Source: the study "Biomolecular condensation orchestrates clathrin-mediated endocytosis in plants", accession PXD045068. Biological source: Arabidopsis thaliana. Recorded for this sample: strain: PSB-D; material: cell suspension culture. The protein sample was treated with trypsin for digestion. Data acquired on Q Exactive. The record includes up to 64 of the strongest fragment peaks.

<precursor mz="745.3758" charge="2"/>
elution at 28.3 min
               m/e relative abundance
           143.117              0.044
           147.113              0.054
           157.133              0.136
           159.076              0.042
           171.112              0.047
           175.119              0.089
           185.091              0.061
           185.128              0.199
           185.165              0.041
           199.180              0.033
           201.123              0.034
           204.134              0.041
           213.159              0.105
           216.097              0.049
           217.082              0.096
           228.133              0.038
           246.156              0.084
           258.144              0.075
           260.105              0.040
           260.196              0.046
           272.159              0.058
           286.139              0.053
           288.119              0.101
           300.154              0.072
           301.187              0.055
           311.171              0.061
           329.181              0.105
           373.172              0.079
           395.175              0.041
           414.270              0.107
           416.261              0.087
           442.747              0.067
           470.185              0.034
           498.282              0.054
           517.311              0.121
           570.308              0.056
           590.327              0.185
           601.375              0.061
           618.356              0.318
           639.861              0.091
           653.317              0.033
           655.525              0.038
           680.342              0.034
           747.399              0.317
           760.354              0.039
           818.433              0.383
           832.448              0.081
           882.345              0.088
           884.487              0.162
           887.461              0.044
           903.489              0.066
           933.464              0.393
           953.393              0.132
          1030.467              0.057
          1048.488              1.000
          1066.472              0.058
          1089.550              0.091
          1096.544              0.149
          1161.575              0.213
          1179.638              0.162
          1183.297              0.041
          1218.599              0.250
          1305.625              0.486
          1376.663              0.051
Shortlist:
- LASGLDDAETTGLAR	confident
PTMs: none; Formula: C61H104N18O25; Intensity explained: 64%; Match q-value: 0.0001; Precursor neutral mass: 1488.737 Da; Residues whose order the peaks leave open: G12-L13
Fragment matches: {"int. GL-CO": 143.117, "a2": 157.133, "int. AS": 159.076, "int. GL": 171.112, "y1": 175.119, "b2": 185.128, "int. ASG": 216.097, "y2": 246.156, "int. SGL": 258.144, "b3": 272.159, "int. GLD": 286.139, "a4": 301.187, "b4-H2O": 311.171, "b4": 329.181, "int. SGLD": 373.172, "y4": 416.261, "y5": 517.311, "y6": 618.356, "y13^2": 653.317, "y7": 747.399, "y8": 818.433, "y9": 933.464, "y10": 1048.488, "y11": 1161.575, "y12": 1218.599, "y13": 1305.625, "y14": 1376.663}
Probably mixed in: TDALDAAGNTTAAIGK [z=2] - y1 147.113, y2 204.134, b2 217.082, b3 288.119, y9 832.448, y10 903.489, y12 1089.550